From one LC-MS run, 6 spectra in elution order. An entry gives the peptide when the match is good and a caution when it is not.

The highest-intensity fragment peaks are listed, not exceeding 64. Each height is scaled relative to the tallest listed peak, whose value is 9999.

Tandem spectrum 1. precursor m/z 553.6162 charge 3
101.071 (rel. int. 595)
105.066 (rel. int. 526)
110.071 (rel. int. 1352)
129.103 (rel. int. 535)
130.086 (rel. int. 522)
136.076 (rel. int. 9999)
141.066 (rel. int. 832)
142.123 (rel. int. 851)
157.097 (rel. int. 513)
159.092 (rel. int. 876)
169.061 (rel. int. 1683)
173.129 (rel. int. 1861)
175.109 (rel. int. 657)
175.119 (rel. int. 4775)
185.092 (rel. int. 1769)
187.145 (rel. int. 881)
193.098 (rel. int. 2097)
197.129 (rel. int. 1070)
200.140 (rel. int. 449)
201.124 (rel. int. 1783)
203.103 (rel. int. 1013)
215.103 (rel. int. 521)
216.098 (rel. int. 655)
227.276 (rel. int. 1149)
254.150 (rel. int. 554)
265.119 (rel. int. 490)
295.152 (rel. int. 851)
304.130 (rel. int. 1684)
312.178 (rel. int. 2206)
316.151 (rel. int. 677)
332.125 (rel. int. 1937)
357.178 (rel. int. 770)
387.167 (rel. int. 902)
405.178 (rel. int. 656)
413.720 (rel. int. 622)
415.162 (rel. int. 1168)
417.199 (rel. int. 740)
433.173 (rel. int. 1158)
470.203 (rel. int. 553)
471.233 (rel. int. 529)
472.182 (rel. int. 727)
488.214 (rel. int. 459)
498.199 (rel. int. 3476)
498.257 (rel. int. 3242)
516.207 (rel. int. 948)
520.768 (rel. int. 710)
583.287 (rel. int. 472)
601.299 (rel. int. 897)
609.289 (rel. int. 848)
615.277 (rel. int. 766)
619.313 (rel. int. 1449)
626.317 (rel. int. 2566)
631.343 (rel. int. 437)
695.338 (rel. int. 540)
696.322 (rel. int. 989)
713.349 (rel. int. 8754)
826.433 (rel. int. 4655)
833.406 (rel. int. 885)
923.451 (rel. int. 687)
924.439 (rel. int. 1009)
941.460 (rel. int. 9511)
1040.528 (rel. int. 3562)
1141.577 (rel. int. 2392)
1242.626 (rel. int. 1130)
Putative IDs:
1. IT[-18.0106]GYTTVDISQWHR [80%]
2. ITGYT[-18.0106]TVDISQWHR [10%]
3. another sequence or form [10%]
Assignments (first sequence):
  101.071 immonium Q
  110.071 immonium H
  136.076 immonium Y
  141.066 T[-18.0106]G internal
  159.092 immonium W
  173.129 TV-CO internal
  175.109 TT-CO internal
  175.119 y1
  185.092 TT-H2O internal
  197.129 b2
  201.124 TV internal
  203.103 TT internal
  215.103 VD internal
  216.098 SQ internal
  254.150 b3
  265.119 YT internal
  295.152 y2-NH3
  304.130 T[-18.0106]GY internal
  312.178 y2
  316.151 TVD internal
  357.178 y5^2
  405.178 T[-18.0106]GYT internal
  413.720 y6^2
  417.199 TTVD internal
  471.233 y7^2
  498.257 y3
  520.768 y8^2
  601.299 b6-H2O
  609.289 y4-NH3
  619.313 b6
  626.317 y4
  695.338 y5-H2O
  696.322 y5-NH3
  713.349 y5
  826.433 y6
  833.406 b8
  923.451 y7-H2O
  924.439 y7-NH3
  941.460 y7
  1040.528 y8
  1141.577 y9
  1242.626 y10

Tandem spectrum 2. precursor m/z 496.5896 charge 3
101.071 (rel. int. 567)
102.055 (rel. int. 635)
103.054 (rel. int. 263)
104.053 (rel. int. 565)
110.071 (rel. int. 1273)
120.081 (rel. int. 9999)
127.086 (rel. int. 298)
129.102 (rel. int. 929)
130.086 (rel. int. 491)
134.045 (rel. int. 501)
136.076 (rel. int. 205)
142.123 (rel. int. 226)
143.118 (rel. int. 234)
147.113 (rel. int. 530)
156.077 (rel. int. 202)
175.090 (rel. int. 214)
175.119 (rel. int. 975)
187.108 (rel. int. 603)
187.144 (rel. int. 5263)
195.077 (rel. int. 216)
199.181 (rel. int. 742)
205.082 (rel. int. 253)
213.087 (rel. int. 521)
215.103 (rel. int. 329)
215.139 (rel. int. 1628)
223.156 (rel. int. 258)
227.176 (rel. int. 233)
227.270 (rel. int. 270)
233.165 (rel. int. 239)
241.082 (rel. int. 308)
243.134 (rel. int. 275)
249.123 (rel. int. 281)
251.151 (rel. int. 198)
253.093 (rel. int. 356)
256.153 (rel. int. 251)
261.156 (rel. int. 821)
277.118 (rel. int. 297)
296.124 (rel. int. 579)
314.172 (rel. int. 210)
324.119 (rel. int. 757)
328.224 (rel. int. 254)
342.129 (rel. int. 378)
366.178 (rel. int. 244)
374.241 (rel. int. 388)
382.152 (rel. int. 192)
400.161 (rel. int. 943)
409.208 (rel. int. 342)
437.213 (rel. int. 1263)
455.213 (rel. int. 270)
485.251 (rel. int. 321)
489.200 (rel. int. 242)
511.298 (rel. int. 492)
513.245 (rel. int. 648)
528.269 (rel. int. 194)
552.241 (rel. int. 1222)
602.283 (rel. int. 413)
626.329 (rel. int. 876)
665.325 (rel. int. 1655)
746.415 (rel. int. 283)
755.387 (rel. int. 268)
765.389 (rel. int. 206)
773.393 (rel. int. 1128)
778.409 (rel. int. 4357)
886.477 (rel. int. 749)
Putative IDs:
1. FET[-18.0106]EIIFDHINK [60%]
2. FETE[-18.0106]IIFDHINK [25%]
3. another sequence or form [15%]
Assignments (first sequence):
  102.055 immonium E
  110.071 immonium H
  120.081 immonium F
  129.102 y1-H2O
  130.086 y1-NH3
  147.113 y1
  249.123 a2
  256.153 y4^2
  261.156 y2
  277.118 b2
  324.119 ET[-18.0106]E-H2O internal
  342.129 ET[-18.0106]E internal
  366.178 DHI internal
  374.241 y3
  400.161 FDH internal
  455.213 ET[-18.0106]EI internal
  489.200 b4
  511.298 y4
  513.245 IFDH internal
  602.283 b5
  626.329 y5
  755.387 y6-H2O
  773.393 y6
  886.477 y7

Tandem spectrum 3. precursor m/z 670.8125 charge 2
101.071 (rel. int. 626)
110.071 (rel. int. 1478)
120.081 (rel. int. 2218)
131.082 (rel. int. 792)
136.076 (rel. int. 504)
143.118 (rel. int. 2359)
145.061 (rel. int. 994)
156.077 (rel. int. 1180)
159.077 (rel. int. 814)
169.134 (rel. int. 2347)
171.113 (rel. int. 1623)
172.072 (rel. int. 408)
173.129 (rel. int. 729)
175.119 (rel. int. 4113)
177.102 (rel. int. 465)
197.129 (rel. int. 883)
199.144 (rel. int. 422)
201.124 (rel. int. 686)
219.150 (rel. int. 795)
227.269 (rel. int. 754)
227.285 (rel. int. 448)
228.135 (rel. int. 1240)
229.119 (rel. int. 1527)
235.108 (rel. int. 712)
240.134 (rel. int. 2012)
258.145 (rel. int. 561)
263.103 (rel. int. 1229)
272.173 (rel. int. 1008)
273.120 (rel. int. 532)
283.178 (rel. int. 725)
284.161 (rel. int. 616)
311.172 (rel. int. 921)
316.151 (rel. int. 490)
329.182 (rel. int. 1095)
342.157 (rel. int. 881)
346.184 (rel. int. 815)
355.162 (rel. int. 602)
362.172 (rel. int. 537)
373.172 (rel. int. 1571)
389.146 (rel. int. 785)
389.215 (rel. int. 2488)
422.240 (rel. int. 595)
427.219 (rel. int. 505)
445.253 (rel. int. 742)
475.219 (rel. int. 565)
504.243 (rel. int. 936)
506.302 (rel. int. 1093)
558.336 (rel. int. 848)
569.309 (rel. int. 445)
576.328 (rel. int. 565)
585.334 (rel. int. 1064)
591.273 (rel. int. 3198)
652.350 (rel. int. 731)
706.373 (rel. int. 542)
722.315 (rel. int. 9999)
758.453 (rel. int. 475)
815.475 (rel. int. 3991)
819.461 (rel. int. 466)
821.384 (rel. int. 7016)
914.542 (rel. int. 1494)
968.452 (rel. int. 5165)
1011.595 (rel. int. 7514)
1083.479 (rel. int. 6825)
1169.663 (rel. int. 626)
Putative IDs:
1. GSIDFVMSDVDR [99%]
Assignments:
  120.081 immonium F
  145.061 b2
  173.129 SI-CO internal
  175.119 y1
  201.124 SI internal
  229.119 ID internal
  235.108 DF-CO internal
  240.134 b3-H2O
  258.145 b3
  263.103 DF internal
  273.120 y2-NH3
  316.151 SID internal
  355.162 b4-H2O
  362.172 DFV internal
  373.172 b4
  389.215 y3
  504.243 y4
  591.273 y5
  722.315 y6
  821.384 y7
  968.452 y8
  1083.479 y9

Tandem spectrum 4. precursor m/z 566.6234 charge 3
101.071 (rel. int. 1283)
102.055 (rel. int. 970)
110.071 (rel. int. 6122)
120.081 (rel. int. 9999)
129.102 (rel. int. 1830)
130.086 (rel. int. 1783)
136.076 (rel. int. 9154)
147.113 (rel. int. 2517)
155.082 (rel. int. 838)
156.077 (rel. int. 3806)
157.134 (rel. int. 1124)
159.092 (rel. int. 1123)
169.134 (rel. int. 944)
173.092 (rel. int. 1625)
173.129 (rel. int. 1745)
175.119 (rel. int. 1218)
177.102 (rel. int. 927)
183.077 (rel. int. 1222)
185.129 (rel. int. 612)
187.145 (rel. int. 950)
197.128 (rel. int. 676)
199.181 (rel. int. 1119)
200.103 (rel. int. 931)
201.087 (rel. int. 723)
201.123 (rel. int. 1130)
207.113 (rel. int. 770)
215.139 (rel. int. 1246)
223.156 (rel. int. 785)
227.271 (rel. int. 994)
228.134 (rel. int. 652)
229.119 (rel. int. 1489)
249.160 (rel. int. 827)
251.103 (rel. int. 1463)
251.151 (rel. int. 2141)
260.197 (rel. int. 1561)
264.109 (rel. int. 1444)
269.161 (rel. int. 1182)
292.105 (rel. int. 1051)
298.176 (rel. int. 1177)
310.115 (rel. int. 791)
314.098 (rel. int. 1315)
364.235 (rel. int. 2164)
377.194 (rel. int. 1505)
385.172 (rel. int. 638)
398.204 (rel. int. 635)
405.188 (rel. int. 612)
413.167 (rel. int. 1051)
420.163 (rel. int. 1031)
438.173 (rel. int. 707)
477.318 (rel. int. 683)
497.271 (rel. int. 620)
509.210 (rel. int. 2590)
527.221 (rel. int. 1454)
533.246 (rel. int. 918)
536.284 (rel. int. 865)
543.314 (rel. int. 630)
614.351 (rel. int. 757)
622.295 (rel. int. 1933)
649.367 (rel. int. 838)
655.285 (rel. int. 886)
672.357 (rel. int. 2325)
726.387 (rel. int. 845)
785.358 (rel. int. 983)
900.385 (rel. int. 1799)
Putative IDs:
1. ITTVQAAIDYIN[-17.0265]GHQA [25%]
2. ITTVQAAIDYINGHQ[-17.0265]A [10%]
3. another sequence or form [65%]
Assignments (first sequence):
  101.071 immonium Q
  110.071 immonium H
  136.076 immonium Y
  187.145 a2
  197.128 b2-H2O
  200.103 y2-H2O
  201.087 y2-NH3
  215.139 b2
  292.105 N[-17.0265]GH internal
  298.176 b3-H2O
  405.188 IN[-17.0265]GH internal
  420.163 N[-17.0265]GHQ internal
  509.210 y5
  543.314 b5
  614.351 b6
  622.295 y6
  785.358 y7
  900.385 y8

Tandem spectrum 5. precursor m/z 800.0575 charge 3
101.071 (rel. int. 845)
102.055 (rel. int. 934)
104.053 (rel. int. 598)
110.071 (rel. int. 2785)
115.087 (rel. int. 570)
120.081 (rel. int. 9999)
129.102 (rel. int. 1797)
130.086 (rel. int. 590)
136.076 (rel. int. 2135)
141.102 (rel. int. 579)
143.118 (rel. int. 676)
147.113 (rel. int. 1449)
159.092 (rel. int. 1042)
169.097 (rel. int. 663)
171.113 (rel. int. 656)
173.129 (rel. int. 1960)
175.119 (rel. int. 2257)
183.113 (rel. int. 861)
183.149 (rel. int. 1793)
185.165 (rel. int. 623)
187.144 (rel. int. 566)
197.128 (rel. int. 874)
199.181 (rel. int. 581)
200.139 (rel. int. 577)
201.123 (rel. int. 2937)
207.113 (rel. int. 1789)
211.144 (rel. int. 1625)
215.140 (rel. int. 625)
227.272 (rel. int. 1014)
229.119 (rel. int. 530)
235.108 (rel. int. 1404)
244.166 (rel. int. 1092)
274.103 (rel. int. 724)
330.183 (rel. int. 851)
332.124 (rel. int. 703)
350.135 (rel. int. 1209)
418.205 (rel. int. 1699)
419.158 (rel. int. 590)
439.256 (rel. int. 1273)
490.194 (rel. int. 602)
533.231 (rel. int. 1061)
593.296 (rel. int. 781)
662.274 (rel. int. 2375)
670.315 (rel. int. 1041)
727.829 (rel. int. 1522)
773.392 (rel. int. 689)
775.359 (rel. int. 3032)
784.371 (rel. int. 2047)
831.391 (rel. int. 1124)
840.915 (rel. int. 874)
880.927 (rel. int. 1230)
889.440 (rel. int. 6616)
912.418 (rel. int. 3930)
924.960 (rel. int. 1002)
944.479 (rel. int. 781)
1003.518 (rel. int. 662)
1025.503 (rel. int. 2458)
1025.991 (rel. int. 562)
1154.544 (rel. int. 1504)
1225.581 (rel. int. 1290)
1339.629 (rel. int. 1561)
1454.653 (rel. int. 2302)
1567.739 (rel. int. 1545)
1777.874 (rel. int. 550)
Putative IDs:
1. LSFSDAPLLDNAELHIEDNER [99%]
Assignments:
  102.055 immonium E
  110.071 immonium H
  120.081 immonium F
  141.102 AP-CO internal
  169.097 AP internal
  173.129 a2
  175.119 y1
  183.113 b2-H2O
  183.149 PL-CO internal
  201.123 b2
  207.113 SF-CO internal
  211.144 PL internal
  229.119 LD internal
  235.108 SF internal
  274.103 SDA internal
  330.183 b3-H2O
  332.124 FSD-H2O internal
  350.135 FSD internal
  418.205 y3
  439.256 PLLD internal
  533.231 y4
  662.274 y5
  670.315 y11^2
  727.829 y12^2
  775.359 y6
  784.371 y13^2
  840.915 y14^2
  880.927 y15-NH3^2
  889.440 y15^2
  912.418 y7
  924.960 y16^2
  1025.503 y8
  1025.991 y18^2
  1154.544 y9
  1225.581 y10
  1339.629 y11
  1454.653 y12
  1567.739 y13
  1777.874 y15

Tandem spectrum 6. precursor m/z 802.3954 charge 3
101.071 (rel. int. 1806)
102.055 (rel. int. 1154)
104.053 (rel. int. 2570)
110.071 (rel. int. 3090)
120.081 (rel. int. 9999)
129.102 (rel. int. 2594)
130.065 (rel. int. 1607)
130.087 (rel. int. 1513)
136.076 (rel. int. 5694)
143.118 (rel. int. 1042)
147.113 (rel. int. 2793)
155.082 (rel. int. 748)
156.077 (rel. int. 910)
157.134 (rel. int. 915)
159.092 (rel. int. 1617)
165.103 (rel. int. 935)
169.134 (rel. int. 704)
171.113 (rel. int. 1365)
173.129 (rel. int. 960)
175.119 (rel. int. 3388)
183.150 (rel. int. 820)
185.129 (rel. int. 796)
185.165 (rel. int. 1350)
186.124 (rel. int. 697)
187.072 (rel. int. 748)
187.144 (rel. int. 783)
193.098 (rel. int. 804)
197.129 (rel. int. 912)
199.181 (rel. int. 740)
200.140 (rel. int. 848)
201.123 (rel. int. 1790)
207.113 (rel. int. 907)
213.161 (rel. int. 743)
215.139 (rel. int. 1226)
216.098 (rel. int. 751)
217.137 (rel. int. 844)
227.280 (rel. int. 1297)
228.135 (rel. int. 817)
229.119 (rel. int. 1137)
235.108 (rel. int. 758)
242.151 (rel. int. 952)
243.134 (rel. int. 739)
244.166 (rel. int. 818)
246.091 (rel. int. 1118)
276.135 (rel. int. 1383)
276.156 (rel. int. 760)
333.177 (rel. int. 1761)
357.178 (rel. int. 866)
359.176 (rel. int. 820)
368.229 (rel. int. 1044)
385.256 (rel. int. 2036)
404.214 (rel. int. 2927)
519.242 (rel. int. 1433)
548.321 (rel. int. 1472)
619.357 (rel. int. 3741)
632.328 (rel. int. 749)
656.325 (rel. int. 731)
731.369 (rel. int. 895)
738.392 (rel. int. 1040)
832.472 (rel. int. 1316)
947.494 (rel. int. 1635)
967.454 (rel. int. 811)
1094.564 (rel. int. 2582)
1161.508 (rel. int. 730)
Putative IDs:
1. FQSGALFTDMNVFDNVAYPLR [90%]
Assignments:
  101.071 immonium Q
  104.053 immonium M
  120.081 immonium F
  136.076 immonium Y
  175.119 y1
  216.098 SGA internal
  242.151 GAL internal
  276.135 b2
  368.229 y3-NH3
  385.256 y3
  548.321 y4
  619.357 y5
  832.472 y7
  947.494 y8
  967.454 b9
  1094.564 y9

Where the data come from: Peptides were produced with trypsin as the protease. Ions fragmented via HCD.